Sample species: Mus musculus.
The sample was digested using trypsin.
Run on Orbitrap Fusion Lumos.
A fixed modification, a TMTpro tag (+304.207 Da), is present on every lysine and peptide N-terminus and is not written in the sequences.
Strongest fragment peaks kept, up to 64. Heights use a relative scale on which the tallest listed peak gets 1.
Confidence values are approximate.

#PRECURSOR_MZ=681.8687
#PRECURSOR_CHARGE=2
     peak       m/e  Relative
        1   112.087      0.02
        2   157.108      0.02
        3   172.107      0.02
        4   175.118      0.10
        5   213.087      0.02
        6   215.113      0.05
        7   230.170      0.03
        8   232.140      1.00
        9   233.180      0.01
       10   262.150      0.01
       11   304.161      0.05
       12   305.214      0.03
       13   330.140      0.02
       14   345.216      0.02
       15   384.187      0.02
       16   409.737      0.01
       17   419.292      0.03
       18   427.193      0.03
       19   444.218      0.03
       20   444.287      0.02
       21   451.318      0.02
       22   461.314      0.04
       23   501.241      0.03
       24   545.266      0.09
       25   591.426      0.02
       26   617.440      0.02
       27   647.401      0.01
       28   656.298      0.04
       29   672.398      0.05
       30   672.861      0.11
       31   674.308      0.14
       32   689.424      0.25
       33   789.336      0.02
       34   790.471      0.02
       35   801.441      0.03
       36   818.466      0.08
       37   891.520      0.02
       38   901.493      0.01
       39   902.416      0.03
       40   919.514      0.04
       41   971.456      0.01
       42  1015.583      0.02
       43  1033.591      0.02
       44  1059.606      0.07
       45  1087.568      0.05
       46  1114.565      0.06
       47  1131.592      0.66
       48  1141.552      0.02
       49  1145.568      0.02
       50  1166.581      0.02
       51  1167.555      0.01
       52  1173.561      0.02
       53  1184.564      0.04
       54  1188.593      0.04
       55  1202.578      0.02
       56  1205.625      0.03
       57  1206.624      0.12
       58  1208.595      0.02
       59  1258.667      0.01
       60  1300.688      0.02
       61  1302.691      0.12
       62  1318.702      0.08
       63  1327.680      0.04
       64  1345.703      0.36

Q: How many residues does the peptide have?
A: 9 amino acid residues.

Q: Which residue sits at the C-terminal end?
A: The residue is arginine (R).

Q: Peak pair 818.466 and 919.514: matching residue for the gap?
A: Observed 101.048, residue mass 101.048, matched to threonine (T).

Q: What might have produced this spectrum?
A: RLDETPDGR
Chance of being right: 0.99

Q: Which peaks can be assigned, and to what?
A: 112.09 is imm(R-NH3) | 157.11 is y1-H2O+ | 175.12 is y1+ | 213.09 is PD internal | 215.11 is y2-NH3+ | 232.14 is y2+ | 305.21 is tag ion | 330.14 is y3-NH3+ | 409.74 is b4++ | 427.19 is y4-NH3+ | 444.22 is y4+ | 461.31 is b1+ | 545.27 is y5+ | 656.30 is y6-H2O+ | 672.40 is b3-NH3+ | 672.86 is parent-H2O++ | 674.31 is y6+ | 689.42 is b3+ | 789.34 is y7+ | 790.47 is a4+ | 801.44 is b4-NH3+ | 818.47 is b4+ | 891.52 is a5+ | 902.42 is y8+ | 919.51 is b5+ | 1114.57 is b7-NH3+ | 1131.59 is b7+

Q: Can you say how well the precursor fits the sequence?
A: Using the theoretical m/z of 681.8685, one obtains an error of +0.3 ppm.

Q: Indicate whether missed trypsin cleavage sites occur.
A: Yes, 1; the enzyme did not cut after R1.